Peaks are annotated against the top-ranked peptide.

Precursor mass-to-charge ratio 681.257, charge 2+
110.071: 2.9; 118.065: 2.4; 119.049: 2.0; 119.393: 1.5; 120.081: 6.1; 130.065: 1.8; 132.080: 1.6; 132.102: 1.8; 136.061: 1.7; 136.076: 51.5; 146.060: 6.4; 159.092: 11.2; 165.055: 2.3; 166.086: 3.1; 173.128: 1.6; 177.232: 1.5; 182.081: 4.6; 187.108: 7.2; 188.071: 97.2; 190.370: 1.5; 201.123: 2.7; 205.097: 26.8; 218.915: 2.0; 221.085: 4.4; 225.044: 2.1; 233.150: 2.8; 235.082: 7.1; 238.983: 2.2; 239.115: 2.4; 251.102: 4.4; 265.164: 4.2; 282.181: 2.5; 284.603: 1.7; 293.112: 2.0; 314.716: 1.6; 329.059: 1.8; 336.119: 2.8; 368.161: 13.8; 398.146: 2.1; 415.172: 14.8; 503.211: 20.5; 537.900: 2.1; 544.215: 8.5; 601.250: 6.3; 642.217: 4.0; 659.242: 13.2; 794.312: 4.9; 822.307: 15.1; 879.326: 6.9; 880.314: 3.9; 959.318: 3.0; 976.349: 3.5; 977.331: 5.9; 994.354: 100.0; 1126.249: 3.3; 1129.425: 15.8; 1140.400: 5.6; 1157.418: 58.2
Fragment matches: 110.071 = Imm-H, 136.076 = Imm-Y, 159.092 = Imm-W, 205.097 = y1, 235.082 = b2-NH3, 293.112 = int. YE, 336.119 = int. DYG, 368.161 = y2, 398.146 = b3-NH3, 415.172 = b3, 544.215 = b4, 642.217 = b5-NH3, 659.242 = b5, 794.312 = a6, 822.307 = b6, 879.326 = b7, 976.349 = b8-H2O, 977.331 = b8-NH3, 994.354 = b8, 1129.425 = a9, 1140.400 = b9-NH3, 1157.418 = b9
Putative IDs: {"NHYEDYGDYW": 0.99}
Modified residues: none; Calculated mass: 1360.4996 Da; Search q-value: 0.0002; Source protein: Angiotensin-converting enzyme 2 (ACE2, Q9BYF1); Position in protein: 194-203; Organism: Homo sapiens; Observed mass: 1360.499 Da

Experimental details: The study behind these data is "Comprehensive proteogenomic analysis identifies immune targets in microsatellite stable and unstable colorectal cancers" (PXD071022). Organism: Homo sapiens. Conditions of this sample: material: primary tumor tissue (colon); clinical group: colorectal adenocarcinoma; extract: HLA class I peptides (W6/32 immunoprecipitation). Protease: none. Instrument: Orbitrap Ascend.